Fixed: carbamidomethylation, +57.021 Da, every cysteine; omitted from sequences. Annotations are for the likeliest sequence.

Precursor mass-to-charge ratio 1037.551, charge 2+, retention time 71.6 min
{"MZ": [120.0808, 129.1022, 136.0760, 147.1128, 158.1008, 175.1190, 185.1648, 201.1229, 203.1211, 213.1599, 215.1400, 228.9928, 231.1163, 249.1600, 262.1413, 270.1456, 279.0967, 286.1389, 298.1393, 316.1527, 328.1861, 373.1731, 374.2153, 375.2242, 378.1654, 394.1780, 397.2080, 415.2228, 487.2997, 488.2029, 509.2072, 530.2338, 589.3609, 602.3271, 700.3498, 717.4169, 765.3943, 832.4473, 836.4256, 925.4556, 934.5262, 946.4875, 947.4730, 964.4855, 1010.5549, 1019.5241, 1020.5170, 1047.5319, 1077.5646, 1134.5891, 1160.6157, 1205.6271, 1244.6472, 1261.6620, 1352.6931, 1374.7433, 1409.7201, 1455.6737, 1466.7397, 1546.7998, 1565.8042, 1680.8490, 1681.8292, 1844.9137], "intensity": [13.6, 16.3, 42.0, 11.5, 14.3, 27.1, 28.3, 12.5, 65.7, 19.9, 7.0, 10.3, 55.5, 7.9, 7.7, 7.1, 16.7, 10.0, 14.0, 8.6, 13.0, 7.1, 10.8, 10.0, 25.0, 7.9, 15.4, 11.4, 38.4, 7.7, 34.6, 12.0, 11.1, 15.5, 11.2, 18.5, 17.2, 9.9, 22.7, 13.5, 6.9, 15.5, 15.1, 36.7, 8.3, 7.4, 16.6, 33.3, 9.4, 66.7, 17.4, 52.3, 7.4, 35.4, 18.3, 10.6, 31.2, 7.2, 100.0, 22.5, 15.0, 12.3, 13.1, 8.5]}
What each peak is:
147.1128: y1
262.1413: y2
375.2242: y3
589.3609: y5
717.4169: y7
832.4473: y8
946.4875: y9
1047.5319: y10
1160.6157: y11
1261.6620: y12
1374.7433: y13
1546.7998: y15
213.1599: b2
328.1861: b3
415.2228: b4
700.3498: b7
129.1022: y1-H2O
1244.6472: y12-NH3
765.3943: y15-NH3^2
1844.9137: y18-NH3
397.2080: b4-H2O
185.1648: a2
286.1389: internal LGD
298.1393: internal DSL-H2O
316.1527: internal DSL
373.1731: internal DSLG
Peptide: LVDSLGDITITNDGATILDK
Confidence in the match: 50%
Competing matches: LVDSLGDITITNDGATLLDK 50%
The sequence fits with Ile and with Leu.
Observed mass: 2073.087 Da

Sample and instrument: Conditions of this sample: organism: Metallosphaera javensis; material: whole cells; treatment: none (host monoculture). Proteins were digested with trypsin. Mass spectrometer: Orbitrap Exploris 480. Fragmentation method: HCD.